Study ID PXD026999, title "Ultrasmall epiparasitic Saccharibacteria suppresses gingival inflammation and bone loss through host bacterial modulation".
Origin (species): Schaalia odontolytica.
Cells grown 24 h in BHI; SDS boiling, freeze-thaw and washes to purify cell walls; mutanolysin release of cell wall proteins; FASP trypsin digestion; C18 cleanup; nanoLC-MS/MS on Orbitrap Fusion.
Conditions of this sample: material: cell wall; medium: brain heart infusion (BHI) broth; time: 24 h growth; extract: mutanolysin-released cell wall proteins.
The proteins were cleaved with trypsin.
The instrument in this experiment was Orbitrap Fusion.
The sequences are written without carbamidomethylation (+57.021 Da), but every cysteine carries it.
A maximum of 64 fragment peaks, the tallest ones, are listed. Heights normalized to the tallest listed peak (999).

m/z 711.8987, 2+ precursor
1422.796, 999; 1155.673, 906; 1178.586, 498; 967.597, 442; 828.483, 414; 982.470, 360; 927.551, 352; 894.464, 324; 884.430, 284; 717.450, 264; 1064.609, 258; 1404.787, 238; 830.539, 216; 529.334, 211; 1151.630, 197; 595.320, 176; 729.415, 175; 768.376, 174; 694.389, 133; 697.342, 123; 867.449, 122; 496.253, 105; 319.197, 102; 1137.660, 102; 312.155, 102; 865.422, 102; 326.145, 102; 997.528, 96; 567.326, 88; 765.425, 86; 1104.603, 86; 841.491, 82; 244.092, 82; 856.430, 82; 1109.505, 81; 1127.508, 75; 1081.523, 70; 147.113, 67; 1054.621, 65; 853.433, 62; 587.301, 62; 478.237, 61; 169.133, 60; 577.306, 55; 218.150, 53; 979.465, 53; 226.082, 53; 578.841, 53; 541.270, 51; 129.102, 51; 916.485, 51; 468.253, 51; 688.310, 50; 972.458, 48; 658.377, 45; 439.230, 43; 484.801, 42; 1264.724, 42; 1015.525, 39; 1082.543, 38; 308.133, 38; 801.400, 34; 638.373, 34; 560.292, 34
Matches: {"GTLSHVVAEPITAK": "99%"}
PTMs: none
Calculated mass: 1421.7878 Da
Mass error: -3.5 ppm
Backbone bonds with an ion: 10 of 13
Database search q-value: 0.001
Species: Schaalia odontolytica
Measured neutral mass: 1421.783 Da
Order not shown by the fragments: G1-T2, L3-S4, P10-I11
Fragment matches: y1-H2O (129.102); y1 (147.113); y2 (218.150); y3 (319.197); internal TLSH (439.230); a5 (468.253); b5-H2O (478.237); b5 (496.253); y5 (529.334); a6 (567.326); b6-H2O (577.306); b6 (595.320); y6 (658.377); b7 (694.389); y7 (729.415); b8 (765.425); y8 (828.483); b9 (894.464); y9 (927.551); y10 (1064.609); b11 (1104.603); y12 (1264.724); prec (1422.796)